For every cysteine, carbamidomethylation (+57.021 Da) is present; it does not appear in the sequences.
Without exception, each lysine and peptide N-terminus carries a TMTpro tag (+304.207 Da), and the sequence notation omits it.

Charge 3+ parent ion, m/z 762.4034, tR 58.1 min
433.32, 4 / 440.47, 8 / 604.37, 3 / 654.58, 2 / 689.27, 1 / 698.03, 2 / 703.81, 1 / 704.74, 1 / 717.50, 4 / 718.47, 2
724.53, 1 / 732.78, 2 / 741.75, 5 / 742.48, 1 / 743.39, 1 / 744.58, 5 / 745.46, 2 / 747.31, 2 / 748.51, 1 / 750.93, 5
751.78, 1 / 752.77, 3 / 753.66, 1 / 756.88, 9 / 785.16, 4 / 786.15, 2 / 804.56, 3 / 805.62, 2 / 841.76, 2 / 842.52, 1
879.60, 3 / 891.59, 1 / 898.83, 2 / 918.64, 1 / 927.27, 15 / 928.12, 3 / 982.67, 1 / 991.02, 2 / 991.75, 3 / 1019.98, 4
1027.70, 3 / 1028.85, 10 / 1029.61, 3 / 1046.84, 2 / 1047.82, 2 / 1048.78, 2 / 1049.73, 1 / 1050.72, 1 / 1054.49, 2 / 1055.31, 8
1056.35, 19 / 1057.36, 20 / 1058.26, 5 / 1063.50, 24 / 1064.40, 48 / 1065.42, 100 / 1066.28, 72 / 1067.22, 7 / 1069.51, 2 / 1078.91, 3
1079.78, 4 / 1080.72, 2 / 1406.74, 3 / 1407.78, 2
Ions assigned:
433.32,b1
440.47,y5^2+
604.37,b3
654.58,y9^2+
741.75,y11^2+
756.88,precursor-H2O^3+
785.16,y12^2+
841.76,y13^2+
879.60,y5
898.83,y14^2+
927.27,y15^2+
1056.35,b15^2+
1406.74,b11
1407.78,b11 isotope
Peptide: QGNLSSSGNQEGSQKR (0.99)
Intensity explained: 17%
Bond coverage: 8 of 15
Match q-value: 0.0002
Protein: Filaggrin-2 (FLG2, Q5D862)
Organism: Homo sapiens
Measured neutral mass: 2284.188 Da

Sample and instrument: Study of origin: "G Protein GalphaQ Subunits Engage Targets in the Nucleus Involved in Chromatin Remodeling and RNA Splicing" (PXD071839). The biological material was derived from Homo sapiens. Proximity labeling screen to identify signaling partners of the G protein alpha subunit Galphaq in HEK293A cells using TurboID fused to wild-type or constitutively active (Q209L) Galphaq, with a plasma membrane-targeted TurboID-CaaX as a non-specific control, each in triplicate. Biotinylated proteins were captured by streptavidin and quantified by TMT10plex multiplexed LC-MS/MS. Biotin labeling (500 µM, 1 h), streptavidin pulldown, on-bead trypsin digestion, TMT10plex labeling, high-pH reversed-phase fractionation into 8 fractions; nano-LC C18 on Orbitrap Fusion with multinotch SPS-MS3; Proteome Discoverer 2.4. Sample details: strain: HEK293A; material: cells; extract: streptavidin pulldown of biotinylated proteins; multiplexed conditions: Galphaq(Q209L)-TurboID, Galphaq(wild type)-TurboID, TurboID-CaaX control. For digestion, trypsin was used. Setup: Orbitrap Fusion, CID. Fragment tolerance: 0.5 m/z.